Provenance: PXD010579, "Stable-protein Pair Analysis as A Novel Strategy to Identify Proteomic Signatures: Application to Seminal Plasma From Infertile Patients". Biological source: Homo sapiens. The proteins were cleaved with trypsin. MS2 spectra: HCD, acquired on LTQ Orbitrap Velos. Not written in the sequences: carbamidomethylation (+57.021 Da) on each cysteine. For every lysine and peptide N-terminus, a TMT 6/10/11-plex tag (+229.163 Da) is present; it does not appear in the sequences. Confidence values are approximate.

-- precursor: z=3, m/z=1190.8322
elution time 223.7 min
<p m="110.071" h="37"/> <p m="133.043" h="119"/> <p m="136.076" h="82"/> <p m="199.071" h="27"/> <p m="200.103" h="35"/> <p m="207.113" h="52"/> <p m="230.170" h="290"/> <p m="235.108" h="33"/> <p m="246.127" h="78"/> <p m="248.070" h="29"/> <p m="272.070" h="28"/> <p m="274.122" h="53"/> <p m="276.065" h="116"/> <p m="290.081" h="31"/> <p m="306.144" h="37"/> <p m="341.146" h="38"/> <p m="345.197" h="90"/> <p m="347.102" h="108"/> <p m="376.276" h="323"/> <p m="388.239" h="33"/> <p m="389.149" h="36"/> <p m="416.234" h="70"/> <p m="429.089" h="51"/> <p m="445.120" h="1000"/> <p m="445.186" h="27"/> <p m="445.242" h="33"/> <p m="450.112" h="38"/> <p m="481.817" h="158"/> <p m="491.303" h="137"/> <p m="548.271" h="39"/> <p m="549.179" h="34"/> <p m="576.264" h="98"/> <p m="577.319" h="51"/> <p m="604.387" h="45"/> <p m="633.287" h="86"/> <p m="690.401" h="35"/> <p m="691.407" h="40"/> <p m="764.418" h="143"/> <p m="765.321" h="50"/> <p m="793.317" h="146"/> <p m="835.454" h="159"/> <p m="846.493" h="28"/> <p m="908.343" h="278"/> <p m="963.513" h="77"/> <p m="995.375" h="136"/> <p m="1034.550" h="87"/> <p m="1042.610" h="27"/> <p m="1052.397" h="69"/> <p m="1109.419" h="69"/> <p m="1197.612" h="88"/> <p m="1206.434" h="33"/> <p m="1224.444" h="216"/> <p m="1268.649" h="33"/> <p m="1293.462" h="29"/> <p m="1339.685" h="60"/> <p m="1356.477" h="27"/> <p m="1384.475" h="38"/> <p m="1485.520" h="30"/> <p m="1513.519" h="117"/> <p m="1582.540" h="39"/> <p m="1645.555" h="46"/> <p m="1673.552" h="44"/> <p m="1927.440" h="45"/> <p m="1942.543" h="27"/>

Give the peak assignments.
* 376.276 = y1
* 491.303 = y2
* 604.387 = y3
* 764.418 = y4
* 835.454 = y5
* 963.513 = y6
* 1034.550 = y7
* 1197.612 = y8
* 1268.649 = y9
* 1339.685 = y10
* 345.197 = b1
* 416.234 = b2
* 576.264 = b3
* 633.287 = b4
* 793.317 = b5
* 908.343 = b6
* 995.375 = b7
* 1052.397 = b8
* 1109.419 = b9
* 1224.444 = b10
* 1384.475 = b11
* 1513.519 = b12
* 1673.552 = b13
* 1206.434 = b10-H2O
* 388.239 = a2
* 548.271 = a3
* 765.321 = a5
* 1356.477 = a11
* 1485.520 = a12
* 1645.555 = a13
* 200.103 = internal AQ
* 207.113 = internal AY-CO
* 235.108 = internal AY
* 246.127 = internal CL-CO
* 248.070 = internal CD-CO
* 272.070 = internal CE-H2O
* 274.122 = internal CL
* 276.065 = internal CD
* 290.081 = internal CE
* 306.144 = internal AAY
* 347.102 = internal CDA
* 389.149 = internal LCD
* 450.112 = internal CEC
* 549.179 = internal CLCD
* 133.043 = Imm-C(cam)
* 136.076 = Imm-Y
* 230.170 = intact tag

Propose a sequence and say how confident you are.
1. DACGCDSGGDCECLCDAVAAYAQACLDK 0.99

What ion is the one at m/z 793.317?
m/z 793.317 is assigned as b5, that is, the first 5 residues (DACGC), charge 1+.